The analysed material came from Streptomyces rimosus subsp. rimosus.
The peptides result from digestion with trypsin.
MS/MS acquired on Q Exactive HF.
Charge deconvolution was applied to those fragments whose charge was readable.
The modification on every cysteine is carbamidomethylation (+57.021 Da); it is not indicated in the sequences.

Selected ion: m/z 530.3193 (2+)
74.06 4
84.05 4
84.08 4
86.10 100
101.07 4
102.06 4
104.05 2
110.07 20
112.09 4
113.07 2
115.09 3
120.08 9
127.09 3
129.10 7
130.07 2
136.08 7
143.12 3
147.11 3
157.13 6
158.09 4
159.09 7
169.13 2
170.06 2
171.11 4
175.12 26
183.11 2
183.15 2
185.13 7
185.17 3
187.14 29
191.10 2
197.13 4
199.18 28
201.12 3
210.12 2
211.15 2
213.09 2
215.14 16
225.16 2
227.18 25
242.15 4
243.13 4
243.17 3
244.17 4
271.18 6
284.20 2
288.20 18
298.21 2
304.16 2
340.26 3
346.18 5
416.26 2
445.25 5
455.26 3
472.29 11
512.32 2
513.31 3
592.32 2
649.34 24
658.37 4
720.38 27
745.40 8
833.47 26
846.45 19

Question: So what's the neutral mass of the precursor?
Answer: 1058.624 Da, obtained as 2 × (m/z − 1.00728).

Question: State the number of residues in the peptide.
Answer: 11 amino acid residues.

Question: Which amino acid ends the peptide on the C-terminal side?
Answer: It is arginine (R).

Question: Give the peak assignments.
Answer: 175.12 is y1 +R, 346.18 is y4 +GGG, 445.25 is y5 +V, 592.32 is y6 +F, 649.34 is y7 +G, 720.38 is y8 +A, 833.47 is y9 +L, 227.18 is b2 +LL, 340.26 is b3 +L, 158.09 is y1-17, 199.18 is a2, 157.13 is internal LA-28, 185.13 is internal LA, 242.15 is internal LAG, 298.21 is internal LLA, 86.10 is imm L/I, 112.09 is imm R-17, 120.08 is imm F

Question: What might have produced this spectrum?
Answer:
1. LLLAGFVGGGR (99%)

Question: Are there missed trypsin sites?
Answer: No missed sites.

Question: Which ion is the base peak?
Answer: The signal at m/z 86.10 is annotated imm L/I: the immonium ion of leucine or isoleucine.

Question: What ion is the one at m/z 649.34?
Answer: The peak at m/z 649.34 comes from y7, that is, the last 7 residues (GFVGGGR), charge 1+.